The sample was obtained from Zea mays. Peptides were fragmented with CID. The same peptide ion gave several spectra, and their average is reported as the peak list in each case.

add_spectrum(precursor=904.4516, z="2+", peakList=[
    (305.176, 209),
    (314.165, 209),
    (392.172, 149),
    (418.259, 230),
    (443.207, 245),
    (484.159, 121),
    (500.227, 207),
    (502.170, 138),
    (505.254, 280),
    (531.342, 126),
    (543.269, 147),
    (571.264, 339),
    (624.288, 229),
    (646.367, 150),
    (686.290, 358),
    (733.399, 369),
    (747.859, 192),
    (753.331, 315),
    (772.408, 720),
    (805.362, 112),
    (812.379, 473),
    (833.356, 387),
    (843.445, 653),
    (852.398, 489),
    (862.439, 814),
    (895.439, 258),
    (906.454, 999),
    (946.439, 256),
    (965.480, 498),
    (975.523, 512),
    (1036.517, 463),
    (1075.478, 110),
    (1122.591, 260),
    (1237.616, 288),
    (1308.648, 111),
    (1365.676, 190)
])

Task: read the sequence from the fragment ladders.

Precursor m/z 904.4516, charge 2+, neutral mass 1806.889 Da.

y series, C-terminal end first, starting from the mass of water plus a proton (19.018):
y ion 305.176: +286.158 = a gap of unknown composition
y ion 418.259: +113.083 = L/I
y ion 531.342: +113.083 = L/I
y ion 646.367: +115.025 = D
y ion 733.399: +87.032 = S
y ion 862.439: +129.040 = E
y ion 975.523: +113.084 = L/I
y ion 1122.591: +147.068 = F
y ion 1237.616: +115.025 = D
y ion 1308.648: +71.032 = A
y ion 1365.676: +57.028 = G
The last y ion falls 442.22 short of MH+, which corresponds to a gap of unknown composition

b ladder as read from the N-terminus, with a proton (1.007) as the base:
b ion 314.165: +313.158 = a gap of unknown composition
b ion 443.207: +129.042 = E
b ion 500.227: +57.020 = G
b ion 571.264: +71.037 = A
b ion 686.290: +115.026 = D
b ion 833.356: +147.066 = F
b ion 946.439: +113.083 = L/I
b ion 1075.478: +129.039 = E

So far the sequence reads [313.158 Da]EGADFLESDLL[286.158 Da], with masses in place of the unread parts. Read L as L or I.

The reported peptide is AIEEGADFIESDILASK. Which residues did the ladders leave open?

- AIE: calculated 313.164, observed 313.158
- ASK: calculated 286.164, observed 286.158
Peptide mass: 1806.889 Da (calculated).

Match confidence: 99%
Fragment assignments: y(3) = 305.176 | y(4) = 418.259 | y(5) = 531.342 | y(6) = 646.367 | y(7) = 733.399 | y(8) = 862.439 | y(9) = 975.523 | y(10) = 1122.591 | y(11) = 1237.616 | y(12) = 1308.648 | y(13) = 1365.676 | y(14)++ = 747.859 | y(15)++ = 812.379 | b(3) = 314.165 | b(4) = 443.207 | b(5) = 500.227 | b(6) = 571.264 | b(7) = 686.290 | b(8) = 833.356 | b(9) = 946.439 | b(10) = 1075.478 | a(6) = 543.269 | a(8) = 805.362 | prec-H2O++ = 895.439